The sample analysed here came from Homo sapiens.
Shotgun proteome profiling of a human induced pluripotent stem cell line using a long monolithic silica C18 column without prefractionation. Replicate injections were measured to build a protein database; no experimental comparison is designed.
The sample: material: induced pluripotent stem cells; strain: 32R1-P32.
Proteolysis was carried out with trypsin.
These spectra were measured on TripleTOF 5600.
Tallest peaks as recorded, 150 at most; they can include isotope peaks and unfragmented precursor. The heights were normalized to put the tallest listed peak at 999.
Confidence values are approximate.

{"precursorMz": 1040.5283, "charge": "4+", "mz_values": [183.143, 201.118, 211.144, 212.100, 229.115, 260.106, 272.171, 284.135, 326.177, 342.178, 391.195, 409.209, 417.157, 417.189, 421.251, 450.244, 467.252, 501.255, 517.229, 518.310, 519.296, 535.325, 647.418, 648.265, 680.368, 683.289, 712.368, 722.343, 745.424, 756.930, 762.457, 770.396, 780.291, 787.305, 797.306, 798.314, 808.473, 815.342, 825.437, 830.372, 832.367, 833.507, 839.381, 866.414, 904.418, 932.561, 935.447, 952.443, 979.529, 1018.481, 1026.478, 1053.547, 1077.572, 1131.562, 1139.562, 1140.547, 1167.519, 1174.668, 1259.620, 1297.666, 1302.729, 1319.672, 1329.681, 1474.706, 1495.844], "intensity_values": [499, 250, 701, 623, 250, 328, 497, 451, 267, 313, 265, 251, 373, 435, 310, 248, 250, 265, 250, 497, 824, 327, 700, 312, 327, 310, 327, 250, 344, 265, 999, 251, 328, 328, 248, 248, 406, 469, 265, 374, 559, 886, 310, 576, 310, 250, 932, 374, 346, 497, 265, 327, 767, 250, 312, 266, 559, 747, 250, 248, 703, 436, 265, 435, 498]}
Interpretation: MQSSINGNPPLPNPFGDPNLSQPIMPIQQNVADILFVR (confidence 90%)
Error: -4.6 ppm
Explained intensity: 33%
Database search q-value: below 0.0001
From protein: Ubiquitin carboxyl-terminal hydrolase 9X (USP9X, Q93008)
Order not shown by the fragments: M1-Q2, S3-N8, P12-M25, P26-I27, Q29-N30, F36-R38
Peak labels:
260.106  b2
342.178  QNV internal
421.251  y3
519.296  PPLPN internal
647.418  y5
745.424  y6-NH3
756.930  y13^2
762.457  y6
815.342  b8-NH3
832.367  b8
833.507  y7
932.561  y8
1026.478  b10
1139.562  b11
1174.668  y10
1302.729  y11
1495.844  y13-NH3